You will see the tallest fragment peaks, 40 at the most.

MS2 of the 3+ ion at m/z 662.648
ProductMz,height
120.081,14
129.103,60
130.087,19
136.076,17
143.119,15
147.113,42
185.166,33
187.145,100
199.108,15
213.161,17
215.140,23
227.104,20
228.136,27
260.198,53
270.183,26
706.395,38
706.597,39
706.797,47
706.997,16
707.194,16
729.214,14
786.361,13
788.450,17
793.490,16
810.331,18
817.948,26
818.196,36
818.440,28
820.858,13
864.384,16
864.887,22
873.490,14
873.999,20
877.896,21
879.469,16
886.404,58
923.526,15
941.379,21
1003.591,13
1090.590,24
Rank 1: no peptide assigned
Neutral mass: 1984.922 Da

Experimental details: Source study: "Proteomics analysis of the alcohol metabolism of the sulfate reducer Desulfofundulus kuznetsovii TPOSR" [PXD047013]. Species of origin: Desulfofundulus sp. TPOSR. Sample details: strain: TPOSR (DSM 110707); genome: GCF_011393055.1; material: cells; treatment: lactate (20 mM) as electron donor; time: mid-exponential phase. Digestion was done with trypsin. Instrument used: Orbitrap Exploris 480. Fragmentation used: HCD.